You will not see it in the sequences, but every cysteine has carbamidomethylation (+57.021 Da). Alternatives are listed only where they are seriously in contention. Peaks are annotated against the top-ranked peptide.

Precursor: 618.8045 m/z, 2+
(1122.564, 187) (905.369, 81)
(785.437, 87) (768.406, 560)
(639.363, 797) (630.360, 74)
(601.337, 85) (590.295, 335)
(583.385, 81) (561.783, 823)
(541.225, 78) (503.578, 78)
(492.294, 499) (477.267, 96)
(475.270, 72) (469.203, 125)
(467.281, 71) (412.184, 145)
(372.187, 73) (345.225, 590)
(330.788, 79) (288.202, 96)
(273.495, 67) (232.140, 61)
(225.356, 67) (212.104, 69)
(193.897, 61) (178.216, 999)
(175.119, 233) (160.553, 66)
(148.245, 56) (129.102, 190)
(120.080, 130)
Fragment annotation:
- y1+, 175.12
- y2+, 288.20
- y3+, 345.23
- y4+, 492.29
- y5+, 639.36
- y6+, 768.41
- b3+, 469.20
- y4-NH3+, 475.27
- int K[GG]E, 372.19
- imm(F), 120.08
Peptide: [Gln->pyro-Glu]-QDK[GG]EFFGLR [secure, 99%]
Mods: cyclisation to pyroglutamate on the N-terminus and a diglycine remnant of ubiquitin on K3
Molecular formula: C56H81N15O17
Calculated mass: 1235.5935 Da
Share of listed intensity explained: 45%
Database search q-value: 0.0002
Source protein: E3 ubiquitin-protein ligase RNF213 (RNF213, Q63HN8)
Organism: Homo sapiens
Precursor neutral mass: 1235.594 Da
Order taken from the database: Q1-K3

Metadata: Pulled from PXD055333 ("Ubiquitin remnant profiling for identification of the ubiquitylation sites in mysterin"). Sample origin: Homo sapiens. Enzymatic digestion was performed using trypsin. Setup: Orbitrap Fusion Lumos, HCD.